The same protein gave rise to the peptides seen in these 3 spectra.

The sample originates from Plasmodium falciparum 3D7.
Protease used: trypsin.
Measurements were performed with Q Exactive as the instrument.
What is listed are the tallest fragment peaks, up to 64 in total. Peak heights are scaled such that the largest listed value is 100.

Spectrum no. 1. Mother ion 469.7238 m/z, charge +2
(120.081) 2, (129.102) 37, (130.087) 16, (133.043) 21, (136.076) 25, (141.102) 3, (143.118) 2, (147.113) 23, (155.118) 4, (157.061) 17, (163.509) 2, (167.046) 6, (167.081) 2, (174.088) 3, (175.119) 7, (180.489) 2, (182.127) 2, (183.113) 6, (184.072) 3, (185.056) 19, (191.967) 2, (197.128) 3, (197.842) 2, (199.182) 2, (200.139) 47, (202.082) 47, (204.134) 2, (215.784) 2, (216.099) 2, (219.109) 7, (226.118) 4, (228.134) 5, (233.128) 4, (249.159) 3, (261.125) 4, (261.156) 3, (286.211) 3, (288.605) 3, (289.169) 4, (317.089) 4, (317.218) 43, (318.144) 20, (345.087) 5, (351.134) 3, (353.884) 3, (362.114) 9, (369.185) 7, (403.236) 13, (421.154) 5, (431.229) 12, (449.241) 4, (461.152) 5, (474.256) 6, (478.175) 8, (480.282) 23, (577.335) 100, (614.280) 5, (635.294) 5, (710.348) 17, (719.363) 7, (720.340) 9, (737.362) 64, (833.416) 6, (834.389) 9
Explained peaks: 129.102 = y1-H2O, 130.087 = y1-NH3, 133.043 = C(cam) immonium, 136.076 = Y immonium, 147.113 = y1, 174.088 = a2, 184.072 = b2-H2O, 185.056 = b2-NH3, 202.082 = b2, 233.128 = PY-CO internal, 261.125 = PY internal, 289.169 = y5^2, 317.218 = y3, 318.144 = PYG internal, 345.087 = b3-NH3, 362.114 = b3, 369.185 = y6^2, 421.154 = C[+57.0215]PY internal, 431.229 = PYGL internal, 478.175 = C[+57.0215]PYG internal, 480.282 = y4, 577.335 = y5, 720.340 = y6-NH3, 737.362 = y6, 834.389 = y7-NH3
Leading candidate: SNC[+57.0215]PYGLK, almost certain, 99%

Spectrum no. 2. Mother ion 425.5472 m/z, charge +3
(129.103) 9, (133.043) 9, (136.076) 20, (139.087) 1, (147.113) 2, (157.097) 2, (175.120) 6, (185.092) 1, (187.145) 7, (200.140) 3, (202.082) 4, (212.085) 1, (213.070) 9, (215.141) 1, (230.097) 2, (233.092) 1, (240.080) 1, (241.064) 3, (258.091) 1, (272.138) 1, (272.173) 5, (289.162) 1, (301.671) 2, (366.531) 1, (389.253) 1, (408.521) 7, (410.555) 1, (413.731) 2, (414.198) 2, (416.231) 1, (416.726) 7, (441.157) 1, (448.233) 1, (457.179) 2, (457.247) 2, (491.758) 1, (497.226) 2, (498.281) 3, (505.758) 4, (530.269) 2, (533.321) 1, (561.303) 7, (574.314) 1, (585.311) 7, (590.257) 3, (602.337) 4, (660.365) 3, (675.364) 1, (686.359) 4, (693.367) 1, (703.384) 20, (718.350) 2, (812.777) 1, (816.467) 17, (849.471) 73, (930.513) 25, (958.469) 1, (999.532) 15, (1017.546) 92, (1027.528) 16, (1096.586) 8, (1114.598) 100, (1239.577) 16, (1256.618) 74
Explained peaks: 133.043 = a1, 157.097 = PS-CO internal, 175.120 = y1, 185.092 = PS internal, 187.145 = LT-CO internal, 202.082 = SN internal, 215.141 = LT internal, 230.097 = a2, 240.080 = b2-H2O, 258.091 = b2, 272.173 = y2, 301.671 = y5^2, 441.157 = b4-H2O, 457.247 = y8-NH3^2, 498.281 = y4-NH3, 585.311 = y5-NH3, 602.337 = y5, 686.359 = y6-NH3, 703.384 = y6, 816.467 = y7, 930.513 = y8, 999.532 = y9-H2O, 1017.546 = y9, 1096.586 = y10-H2O, 1114.598 = y10
Leading candidate: C[+57.0215]PSNLTSSRPR, almost certain, 99%

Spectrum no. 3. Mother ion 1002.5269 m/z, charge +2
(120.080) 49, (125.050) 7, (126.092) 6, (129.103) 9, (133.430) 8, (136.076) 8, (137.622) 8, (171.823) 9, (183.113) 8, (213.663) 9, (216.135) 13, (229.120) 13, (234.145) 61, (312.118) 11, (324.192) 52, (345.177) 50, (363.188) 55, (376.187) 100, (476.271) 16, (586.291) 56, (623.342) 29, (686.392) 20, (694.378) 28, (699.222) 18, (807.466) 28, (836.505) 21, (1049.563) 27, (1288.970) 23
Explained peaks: 120.080 = F immonium, 129.103 = y1-H2O, 183.113 = a2, 216.135 = y2-H2O, 229.120 = DL internal, 234.145 = y2, 324.192 = b3, 345.177 = y3-H2O, 363.188 = y3, 376.187 = IFD internal, 476.271 = y4, 586.291 = b5, 623.342 = y5, 694.378 = y6, 807.466 = y7, 1049.563 = y9
Leading candidate: [-17.0265]-QVIFDLQQNQIAFIESK, almost certain, 99%

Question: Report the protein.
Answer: Plasmepsin V (PMV, Q8I6Z5).

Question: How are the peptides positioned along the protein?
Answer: SNCPYGLK (158-165), QVIFDLQQNQIAFIESK (501-517), CPSNLTSSRPR (518-528).

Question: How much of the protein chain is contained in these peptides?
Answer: 36/590 residues (6%).